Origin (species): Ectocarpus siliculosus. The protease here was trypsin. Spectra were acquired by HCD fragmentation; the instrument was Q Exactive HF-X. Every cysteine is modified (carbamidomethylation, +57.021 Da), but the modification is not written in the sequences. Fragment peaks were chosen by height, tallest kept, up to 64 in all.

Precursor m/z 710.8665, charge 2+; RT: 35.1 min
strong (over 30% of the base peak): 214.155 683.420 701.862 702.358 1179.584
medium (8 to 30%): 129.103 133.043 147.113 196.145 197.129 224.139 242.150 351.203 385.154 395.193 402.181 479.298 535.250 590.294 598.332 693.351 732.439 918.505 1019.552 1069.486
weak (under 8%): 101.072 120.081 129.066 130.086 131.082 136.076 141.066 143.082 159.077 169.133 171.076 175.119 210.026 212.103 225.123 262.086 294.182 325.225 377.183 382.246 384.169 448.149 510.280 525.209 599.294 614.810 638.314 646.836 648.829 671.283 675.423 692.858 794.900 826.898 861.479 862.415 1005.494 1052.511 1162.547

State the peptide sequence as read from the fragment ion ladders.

At charge 2+, a precursor m/z of 710.8665 gives a neutral mass of 1419.718 Da.

For the y series, read from the C-terminus and start from water plus a proton (19.018):
y1 147.113: +128.095 = K
y2 294.182: +147.069 = F
y3 351.203: +57.021 = G
y4 479.298: +128.095 = K
y6 675.423: +196.125 = tentatively P + V, order unknown
y7 732.439: +57.016 = G
y8 861.479: +129.040 = E
y9 918.505: +57.026 = G
y10 1019.552: +101.047 = T
y11 1179.584: +160.032 = C(+57.02)
From the end of the y ladder to the whole peptide (MH+): 241.14 = tentatively L/I + Q, order unknown

b-ion series, N-terminus onward, starting at 1.007 (a proton):
b2 242.150: +241.143 = tentatively L/I + Q, order unknown
b3 402.181: +160.031 = C(+57.02)

From these steps alone: [gap 241.143]CTGEG[gap 196.125]KGFK.

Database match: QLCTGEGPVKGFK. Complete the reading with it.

241.143: QL, 241.143 by calculation
196.125: PV, 196.121 by calculation
Whole peptide: calculated 1419.718 Da, measured 1419.718.

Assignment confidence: 0.99
Annotated peaks:
ion	m/z
y1	147.113
y2	294.182
y3	351.203
y4	479.298
y6	675.423
y7	732.439
y8	861.479
y9	918.505
y10	1019.552
y10^2	510.280
y11	1179.584
y11^2	590.294
y12^2	646.836
b2	242.150
b3	402.181
y1-H2O	129.103
y1-NH3	130.086
y11-NH3	1162.547
b2-H2O	224.139
b2-NH3	225.123
b3-H2O	384.169
b3-NH3	385.154
b6-H2O	671.283
b10-H2O	1052.511
a1	101.072
a2	214.155
parent-H2O^2	701.862
parent-NH3^2	702.358
internal-TG-CO	131.082
internal-TG-H2O	141.066
internal-TG	159.077
internal-PV-CO	169.133
internal-PV	197.129
internal-CT	262.086
internal-PVK	325.225
internal-GPVK	382.246
internal-CTGE	448.149
immonium F	120.081
immonium C(cam)	133.043